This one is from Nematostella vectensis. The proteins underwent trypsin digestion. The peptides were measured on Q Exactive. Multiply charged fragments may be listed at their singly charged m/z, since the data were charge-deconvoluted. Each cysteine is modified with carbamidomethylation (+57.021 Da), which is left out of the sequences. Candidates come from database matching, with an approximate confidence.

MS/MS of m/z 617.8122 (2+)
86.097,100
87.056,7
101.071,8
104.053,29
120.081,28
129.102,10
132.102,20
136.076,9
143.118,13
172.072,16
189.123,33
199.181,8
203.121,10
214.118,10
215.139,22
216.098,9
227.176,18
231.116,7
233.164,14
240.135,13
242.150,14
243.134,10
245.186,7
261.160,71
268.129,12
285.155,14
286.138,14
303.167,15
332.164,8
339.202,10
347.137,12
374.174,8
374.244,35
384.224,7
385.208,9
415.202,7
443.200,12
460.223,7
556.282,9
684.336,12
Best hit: QSMILEMVNGL - high
Mods: none; Chemical formula: C52H91N13O17S2; Mass error: +0.1 ppm; Cleavages seen: 6 of 10; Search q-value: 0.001; Cleavage: one end was not made by the enzyme; Order not fixed by the main ion series: Q1-S2, L5-V8
Ion assignments: imm(L/I) 86.097, imm(N) 87.056, a1 101.071, imm(M) 104.053, y1 132.102, NG internal 172.072, y2 189.123, IL-28 internal 199.181, MV-28 internal 203.121, VN internal 214.118, LE-28 internal 215.139, b2 216.098, IL internal 227.176, MV internal 231.116, LE internal 243.134, y3-18 285.155, y3-17 286.138, y3 303.167, SMI internal 332.164, b3 347.137, LEM internal 374.174, y4-18 384.224, y4-17 385.208, b4-17 443.200, b4 460.223, b5-17 556.282, b6-18 684.336